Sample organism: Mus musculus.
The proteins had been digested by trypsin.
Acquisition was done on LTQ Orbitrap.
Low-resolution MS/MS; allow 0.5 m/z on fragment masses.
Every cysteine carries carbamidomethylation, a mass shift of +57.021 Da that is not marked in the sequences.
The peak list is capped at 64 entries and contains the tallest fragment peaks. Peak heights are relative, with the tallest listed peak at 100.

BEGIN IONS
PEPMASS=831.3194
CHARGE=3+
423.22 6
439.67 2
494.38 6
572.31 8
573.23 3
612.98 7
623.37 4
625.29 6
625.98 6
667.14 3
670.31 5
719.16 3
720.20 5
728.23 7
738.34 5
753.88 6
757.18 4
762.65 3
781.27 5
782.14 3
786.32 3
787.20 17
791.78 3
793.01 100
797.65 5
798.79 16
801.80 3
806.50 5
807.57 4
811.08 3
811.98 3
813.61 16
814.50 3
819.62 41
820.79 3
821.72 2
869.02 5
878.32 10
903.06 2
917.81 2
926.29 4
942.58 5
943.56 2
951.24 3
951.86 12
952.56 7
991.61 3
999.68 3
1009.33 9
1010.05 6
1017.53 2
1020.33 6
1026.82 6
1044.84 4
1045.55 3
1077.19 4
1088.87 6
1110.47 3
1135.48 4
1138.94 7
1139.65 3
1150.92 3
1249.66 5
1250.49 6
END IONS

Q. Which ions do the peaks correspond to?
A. 423.22 = y3 +TFR, 494.38 = y4 +A, 623.37 = y5 +E, 738.34 = y6 +D, 1020.33 = y8 +S(+79.97)D, 1135.48 = y9 +D, 1250.49 = y10 +D, 951.86 = y15^2, 1009.33 = y16^2 +D, 1138.94 = y19^2 +TSA, 572.31 = b6-H2O, 798.79 = precursor-H3PO4^3

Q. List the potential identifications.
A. QSTSADFKDFDDDS(+79.97)DDEATFR
Match confidence: 99%

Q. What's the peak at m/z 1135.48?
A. For m/z 1135.48, the assignment is y9: the last 9 residues (DSDDEATFR), charge 1+.

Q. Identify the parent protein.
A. Poly(A) binding protein, cytoplasmic 1-like 2A (Pabpc1l2a, A0ABA7IW68), residues 209 to 229.

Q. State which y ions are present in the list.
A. y3, y4, y5, y6, y8, y9, y10, y15, y16 and y19.